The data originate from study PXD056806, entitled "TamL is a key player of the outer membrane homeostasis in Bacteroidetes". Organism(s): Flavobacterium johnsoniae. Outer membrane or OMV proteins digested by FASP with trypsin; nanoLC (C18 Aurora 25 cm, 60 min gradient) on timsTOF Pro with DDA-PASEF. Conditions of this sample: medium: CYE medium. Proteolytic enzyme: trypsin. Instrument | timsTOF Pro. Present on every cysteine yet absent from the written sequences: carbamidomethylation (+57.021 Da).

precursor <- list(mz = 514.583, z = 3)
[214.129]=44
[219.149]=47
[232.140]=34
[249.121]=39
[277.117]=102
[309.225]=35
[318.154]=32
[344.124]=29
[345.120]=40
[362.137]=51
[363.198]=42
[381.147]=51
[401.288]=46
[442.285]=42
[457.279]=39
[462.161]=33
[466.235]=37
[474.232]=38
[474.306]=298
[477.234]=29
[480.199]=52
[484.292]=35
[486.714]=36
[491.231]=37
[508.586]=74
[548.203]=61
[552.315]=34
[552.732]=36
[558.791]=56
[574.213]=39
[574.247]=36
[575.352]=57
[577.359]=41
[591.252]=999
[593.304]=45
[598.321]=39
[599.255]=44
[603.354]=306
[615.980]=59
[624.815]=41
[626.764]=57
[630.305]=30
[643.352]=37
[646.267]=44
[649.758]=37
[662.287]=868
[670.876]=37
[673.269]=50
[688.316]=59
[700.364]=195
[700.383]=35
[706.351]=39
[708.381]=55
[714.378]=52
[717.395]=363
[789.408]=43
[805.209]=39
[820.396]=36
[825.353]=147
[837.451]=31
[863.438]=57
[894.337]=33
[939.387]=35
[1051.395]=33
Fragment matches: 232.140 y2 +GR | 591.252 y5 +N[Ammonia-loss]FD | 662.287 y6 +A | 825.353 y7 +Y | 939.387 y8 +N | 474.306 b4 | 603.354 b5 +E | 717.395 b6 +N | 214.129 y2-H2O | 599.255 y10-H2O^2 | 309.225 b3-H2O | 457.279 b4-NH3 | 700.364 b6-NH3 | 863.438 b7-NH3 | 575.352 a5 | 508.586 parent-H2O^3 | 277.117 internal-FE
Call: KVVFENYAN[Ammonia-loss]FDGR
Confidence: 70%
Runners-up: anything else 30%